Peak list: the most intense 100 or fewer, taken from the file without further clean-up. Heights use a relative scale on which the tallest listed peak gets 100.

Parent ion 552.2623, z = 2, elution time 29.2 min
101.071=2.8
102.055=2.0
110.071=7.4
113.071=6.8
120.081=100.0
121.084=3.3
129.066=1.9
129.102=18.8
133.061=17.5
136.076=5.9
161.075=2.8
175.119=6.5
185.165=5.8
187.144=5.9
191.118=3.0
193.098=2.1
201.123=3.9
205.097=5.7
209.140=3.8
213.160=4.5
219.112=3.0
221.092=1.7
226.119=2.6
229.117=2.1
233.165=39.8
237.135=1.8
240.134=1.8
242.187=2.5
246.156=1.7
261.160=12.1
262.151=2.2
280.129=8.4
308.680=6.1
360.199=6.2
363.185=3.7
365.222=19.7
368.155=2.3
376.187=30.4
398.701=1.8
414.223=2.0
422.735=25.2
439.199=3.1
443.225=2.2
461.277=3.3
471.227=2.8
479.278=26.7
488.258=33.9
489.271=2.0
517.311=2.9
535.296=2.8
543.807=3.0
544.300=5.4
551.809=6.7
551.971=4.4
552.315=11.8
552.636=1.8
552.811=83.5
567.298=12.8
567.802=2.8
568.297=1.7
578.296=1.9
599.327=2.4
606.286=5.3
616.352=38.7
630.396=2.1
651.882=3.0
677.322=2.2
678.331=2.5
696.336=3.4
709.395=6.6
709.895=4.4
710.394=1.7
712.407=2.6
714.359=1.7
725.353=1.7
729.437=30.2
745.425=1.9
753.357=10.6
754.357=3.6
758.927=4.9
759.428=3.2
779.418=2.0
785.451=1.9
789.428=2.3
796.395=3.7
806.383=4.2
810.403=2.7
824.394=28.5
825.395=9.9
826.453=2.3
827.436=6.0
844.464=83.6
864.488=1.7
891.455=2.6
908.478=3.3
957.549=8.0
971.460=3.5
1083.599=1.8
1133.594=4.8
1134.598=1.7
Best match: GAEKGYFAFGG, 0.95
Modifications: none | Calculated mass: 1102.5084 Da | Bonds covered: 6 of 10 | Protein match: Phosphatidylserine decarboxylase-related (Amuc_1652, B2UM27) | Cleavage: one end was not made by the enzyme
Assignments:
Imm-F: 120.081
b8: 824.394
y2: 133.061
b7: 753.357
b8 isotope: 825.395
y3: 280.129
Imm-Y: 136.076
b6: 606.286
b8-H2O: 806.383
a8: 796.395
b7 isotope: 754.357
b9: 971.460
Imm-F isotope: 121.084
int. GYFA: 439.199
a2: 101.071
b5: 443.225
Imm-E: 102.055
a6: 578.296
b2: 129.066

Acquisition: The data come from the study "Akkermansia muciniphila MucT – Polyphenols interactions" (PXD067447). Organism: Akkermansia muciniphila ATCC BAA-835. Sample conditions: strain: MucT (ATCC BAA-835); material: cells; medium: basal medium; treatment: vehicle control; time: 21 h. The enzyme used for digestion was trypsin. Which instrument and fragmentation? Orbitrap Exploris 480 and HCD.